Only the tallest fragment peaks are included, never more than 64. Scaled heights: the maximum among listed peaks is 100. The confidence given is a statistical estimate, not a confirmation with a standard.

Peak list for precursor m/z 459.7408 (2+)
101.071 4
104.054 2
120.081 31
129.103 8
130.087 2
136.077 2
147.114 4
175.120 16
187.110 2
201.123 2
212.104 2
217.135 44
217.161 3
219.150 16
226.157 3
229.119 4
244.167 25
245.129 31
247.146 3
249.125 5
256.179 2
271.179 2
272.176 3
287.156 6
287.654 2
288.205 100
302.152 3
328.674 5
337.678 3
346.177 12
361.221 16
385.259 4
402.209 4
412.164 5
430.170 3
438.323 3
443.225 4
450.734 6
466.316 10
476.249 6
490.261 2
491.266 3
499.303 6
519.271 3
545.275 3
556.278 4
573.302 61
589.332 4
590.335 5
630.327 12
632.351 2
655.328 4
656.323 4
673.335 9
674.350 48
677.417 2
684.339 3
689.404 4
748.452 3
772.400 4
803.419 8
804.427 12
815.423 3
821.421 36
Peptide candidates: {"PFTPDVSR": "near certain, 99%"}
Mods: none; Molecular formula: C41H63N11O13; Calculated monoisotopic mass: 917.4607 Da; Mass error: +6.9 ppm; Intensity explained: 51%; Cleavages seen: 6 of 7; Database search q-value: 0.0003; From protein: YicC family protein (C3Y92_05495, A0A4P6HIS1); Residues: 102-109; Measured neutral mass: 917.467 Da; Cleavage: one end was not made by the enzyme
Assigned peaks:
175.12	y1
361.22	y3
476.25	y4
573.30	y5
287.16	y5++
674.35	y6
337.68	y6++
821.42	y7
245.13	b2
346.18	b3
556.28	y5-NH3
328.67	y6-H2O++
402.21	y7-H2O++
217.14	a2
450.73	prec-H2O++
187.11	VS internal
249.13	FT internal
120.08	F immonium

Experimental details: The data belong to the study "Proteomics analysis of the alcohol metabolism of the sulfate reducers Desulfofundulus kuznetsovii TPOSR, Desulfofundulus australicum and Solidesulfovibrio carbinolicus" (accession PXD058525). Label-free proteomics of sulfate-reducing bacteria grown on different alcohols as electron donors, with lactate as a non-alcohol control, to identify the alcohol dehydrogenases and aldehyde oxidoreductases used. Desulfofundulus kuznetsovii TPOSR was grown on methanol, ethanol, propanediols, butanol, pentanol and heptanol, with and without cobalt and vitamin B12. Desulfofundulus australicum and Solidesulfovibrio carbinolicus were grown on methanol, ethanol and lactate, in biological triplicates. The digestion used trypsin. Acquisition: HCD on Orbitrap Exploris 480.